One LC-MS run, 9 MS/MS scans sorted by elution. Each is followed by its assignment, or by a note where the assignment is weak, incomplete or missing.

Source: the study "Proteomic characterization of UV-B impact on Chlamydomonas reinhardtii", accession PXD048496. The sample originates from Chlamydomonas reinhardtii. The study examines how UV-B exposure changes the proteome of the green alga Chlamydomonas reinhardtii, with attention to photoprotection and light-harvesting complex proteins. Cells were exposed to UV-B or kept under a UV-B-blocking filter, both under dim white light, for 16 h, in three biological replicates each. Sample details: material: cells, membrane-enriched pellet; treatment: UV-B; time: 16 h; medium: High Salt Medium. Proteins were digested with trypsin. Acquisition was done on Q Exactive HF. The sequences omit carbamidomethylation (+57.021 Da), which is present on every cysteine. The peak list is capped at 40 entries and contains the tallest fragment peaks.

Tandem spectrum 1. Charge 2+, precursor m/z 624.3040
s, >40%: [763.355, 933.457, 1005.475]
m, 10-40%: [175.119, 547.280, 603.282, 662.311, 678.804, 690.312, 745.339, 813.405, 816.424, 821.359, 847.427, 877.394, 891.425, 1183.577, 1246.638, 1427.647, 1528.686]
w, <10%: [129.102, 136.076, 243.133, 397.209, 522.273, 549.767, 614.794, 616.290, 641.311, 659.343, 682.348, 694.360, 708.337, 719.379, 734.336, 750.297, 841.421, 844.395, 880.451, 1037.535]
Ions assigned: y1+ +R at 175.119, y6+ at 603.282, y7+ +S at 690.312, y8+ +M at 821.359, y10+ +AL at 1005.475, b2+ +LE at 243.133
Match: LEALMSGGGQER (likely)
Precursor neutral mass: 1246.593 Da
Probable co-eluting peptide: GMQGLTDADVSR [z=2] - y5+ at 547.280, y6+ at 662.311, y7+ at 763.355, y9+ at 933.457

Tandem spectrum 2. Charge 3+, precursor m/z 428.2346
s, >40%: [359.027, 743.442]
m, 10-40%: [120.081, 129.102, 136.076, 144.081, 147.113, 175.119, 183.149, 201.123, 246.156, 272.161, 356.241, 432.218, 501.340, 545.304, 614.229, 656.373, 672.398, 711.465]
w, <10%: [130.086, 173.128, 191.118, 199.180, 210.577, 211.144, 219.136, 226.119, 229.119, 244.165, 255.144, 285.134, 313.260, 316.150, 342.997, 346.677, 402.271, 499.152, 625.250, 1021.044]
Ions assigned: no assignments
Match: not identified
Precursor neutral mass: 1281.682 Da

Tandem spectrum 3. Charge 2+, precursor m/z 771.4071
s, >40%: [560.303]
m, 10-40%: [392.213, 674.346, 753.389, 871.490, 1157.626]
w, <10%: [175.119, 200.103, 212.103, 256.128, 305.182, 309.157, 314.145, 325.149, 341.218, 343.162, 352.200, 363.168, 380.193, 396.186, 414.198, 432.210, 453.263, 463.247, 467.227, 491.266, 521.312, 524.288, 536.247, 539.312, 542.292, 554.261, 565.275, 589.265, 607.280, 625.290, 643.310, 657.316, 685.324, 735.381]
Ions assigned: y4+ at 491.266, y8+ at 871.490, y11+ +GTQ at 1157.626, b2+ +AQ at 200.103, b3+ +N at 314.145, y10-NH3++ at 542.292
Match: AQNAGTQPVLASAWK (toss-up)
Precursor neutral mass: 1540.800 Da

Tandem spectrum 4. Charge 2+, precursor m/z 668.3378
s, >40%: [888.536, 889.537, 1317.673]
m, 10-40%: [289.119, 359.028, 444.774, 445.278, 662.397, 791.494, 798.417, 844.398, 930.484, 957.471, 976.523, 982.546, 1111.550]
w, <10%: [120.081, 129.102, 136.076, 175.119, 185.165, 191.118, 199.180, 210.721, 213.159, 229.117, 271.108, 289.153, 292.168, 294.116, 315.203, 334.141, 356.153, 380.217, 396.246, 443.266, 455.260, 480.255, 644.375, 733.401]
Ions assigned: no assignments
Match: not identified
Precursor neutral mass: 1334.661 Da

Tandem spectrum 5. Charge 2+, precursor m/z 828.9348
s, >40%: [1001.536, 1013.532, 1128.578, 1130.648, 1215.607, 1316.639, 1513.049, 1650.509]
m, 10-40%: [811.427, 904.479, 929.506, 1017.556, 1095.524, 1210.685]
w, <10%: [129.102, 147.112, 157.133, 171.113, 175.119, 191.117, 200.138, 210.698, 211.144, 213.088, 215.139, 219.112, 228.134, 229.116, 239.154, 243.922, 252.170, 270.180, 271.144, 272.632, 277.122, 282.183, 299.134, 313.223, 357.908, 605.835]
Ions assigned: no assignments
Match: unknown
Precursor neutral mass: 1655.855 Da

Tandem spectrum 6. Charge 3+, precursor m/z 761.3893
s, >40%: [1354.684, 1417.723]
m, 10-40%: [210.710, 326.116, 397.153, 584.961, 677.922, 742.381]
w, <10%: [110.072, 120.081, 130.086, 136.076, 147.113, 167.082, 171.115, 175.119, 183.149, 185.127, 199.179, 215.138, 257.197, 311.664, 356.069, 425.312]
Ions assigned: no assignments
Match: not identified
Precursor neutral mass: 2281.146 Da

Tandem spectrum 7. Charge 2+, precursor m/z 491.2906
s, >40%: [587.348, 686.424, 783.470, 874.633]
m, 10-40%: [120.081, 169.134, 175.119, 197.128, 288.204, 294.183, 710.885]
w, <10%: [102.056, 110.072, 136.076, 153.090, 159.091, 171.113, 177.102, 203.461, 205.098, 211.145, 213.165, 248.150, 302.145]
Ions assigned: y1+ +R at 175.119, y2+ +L at 288.204, y5+ +IGE at 587.348, y5++ at 294.183, b2+ +LP at 211.145, imm(E) at 102.056
Match: LPPSIGELR (toss-up)
Precursor neutral mass: 980.567 Da

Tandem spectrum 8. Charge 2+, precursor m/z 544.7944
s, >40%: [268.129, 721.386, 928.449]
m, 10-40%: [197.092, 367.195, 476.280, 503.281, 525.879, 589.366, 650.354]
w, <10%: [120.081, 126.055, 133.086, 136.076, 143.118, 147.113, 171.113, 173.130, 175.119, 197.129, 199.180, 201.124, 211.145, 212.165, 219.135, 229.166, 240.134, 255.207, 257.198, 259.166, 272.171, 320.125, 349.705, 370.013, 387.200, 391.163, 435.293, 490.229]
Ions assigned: no assignments
Match: no confident match
Precursor neutral mass: 1087.574 Da

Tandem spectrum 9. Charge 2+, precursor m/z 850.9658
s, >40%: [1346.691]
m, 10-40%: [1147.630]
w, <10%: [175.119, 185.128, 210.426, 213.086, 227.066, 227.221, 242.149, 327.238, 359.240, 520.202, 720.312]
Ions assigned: y1+ +R at 175.119, y3+ +LA at 359.240, y12+ at 1346.691, b2+ +LA at 185.128, b3+ +G at 242.149, internal PD at 213.086
Match: LAGLPDTAIFEVDLAR (very likely)
Theoretical neutral mass: 1699.9145 Da | Error: +1.5 ppm | From protein: NAD(P)-binding domain-containing protein (CHLRE_06g279850v5, A0A2K3DPM9) | Precursor neutral mass: 1699.917 Da | Order not shown by the fragments: L1-A2, P5-D13, L14-A15